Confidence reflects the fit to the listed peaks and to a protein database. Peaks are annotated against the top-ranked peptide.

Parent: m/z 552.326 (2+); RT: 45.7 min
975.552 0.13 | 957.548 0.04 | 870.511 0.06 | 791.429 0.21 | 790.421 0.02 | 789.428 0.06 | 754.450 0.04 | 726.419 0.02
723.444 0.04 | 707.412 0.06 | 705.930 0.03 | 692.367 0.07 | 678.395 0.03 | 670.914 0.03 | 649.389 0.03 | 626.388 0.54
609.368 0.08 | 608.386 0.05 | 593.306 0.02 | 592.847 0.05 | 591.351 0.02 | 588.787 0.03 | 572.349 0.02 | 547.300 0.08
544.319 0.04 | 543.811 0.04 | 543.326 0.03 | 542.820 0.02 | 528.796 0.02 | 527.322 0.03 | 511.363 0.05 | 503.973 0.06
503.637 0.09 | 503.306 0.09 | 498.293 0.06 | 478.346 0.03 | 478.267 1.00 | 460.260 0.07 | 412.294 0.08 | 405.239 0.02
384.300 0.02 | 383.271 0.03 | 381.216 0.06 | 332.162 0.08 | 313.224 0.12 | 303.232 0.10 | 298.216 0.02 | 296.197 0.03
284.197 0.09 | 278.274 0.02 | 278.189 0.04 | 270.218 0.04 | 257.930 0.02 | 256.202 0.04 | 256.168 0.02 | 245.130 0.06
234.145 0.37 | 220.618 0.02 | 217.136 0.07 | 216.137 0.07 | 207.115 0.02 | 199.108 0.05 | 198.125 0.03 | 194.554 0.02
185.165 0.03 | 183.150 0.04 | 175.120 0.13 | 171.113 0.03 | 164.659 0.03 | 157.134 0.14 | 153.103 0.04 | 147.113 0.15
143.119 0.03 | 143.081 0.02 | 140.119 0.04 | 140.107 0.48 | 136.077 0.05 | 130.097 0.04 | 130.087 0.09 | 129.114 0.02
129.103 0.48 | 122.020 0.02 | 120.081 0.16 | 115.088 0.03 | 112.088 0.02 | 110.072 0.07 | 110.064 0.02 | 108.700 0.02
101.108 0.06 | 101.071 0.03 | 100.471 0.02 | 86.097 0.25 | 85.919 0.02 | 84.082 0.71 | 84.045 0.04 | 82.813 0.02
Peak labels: {"y1": 147.113, "y2": 234.145, "y3": 381.216, "y4": 478.267, "y6": 692.367, "y7": 791.429, "y8": 975.552, "b2": 313.224, "b3": 412.294, "b4": 511.363, "b5": 626.388, "b6": 723.444, "b7": 870.511, "b8": 957.548, "y1-H2O": 129.103, "y1-NH3": 130.087, "y2-H2O": 216.137, "y4-H2O": 460.260, "b2-NH3": 296.197, "b5-H2O": 608.386, "b5-NH3": 609.368, "a1": 101.108, "a3": 384.300, "prec-H2O++": 543.326, "prec-NH3++": 543.811, "internal PF-CO": 217.136, "internal PF": 245.130, "internal K[+56.0262]V-CO": 256.202, "internal K[+56.0262]V": 284.197, "internal PFS": 332.162, "internal K[+56.0262]VVD": 498.293, "imm(K-NH3)": 84.082, "imm(F)": 120.081}
Interpretation: KK[+56.0262]VVDPFSK
Probability: 90%
Next best: none
Mods: propionylation on K2 | Elemental formula: C52H86N12O14 | Calculated mass: 1102.6386 Da | Intensity explained: 63% | Bonds covered: 8 of 8 | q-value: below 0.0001 | From protein: Small ribosomal subunit protein eS1 (RPS3A, P61247) | Precursor neutral mass: 1102.637 Da | Stretches of unproven order: none

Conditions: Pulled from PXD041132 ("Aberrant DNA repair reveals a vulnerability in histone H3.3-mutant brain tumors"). The material is from Homo sapiens. Cleaved with trypsin. Run on Q Exactive HF, fragmented with HCD.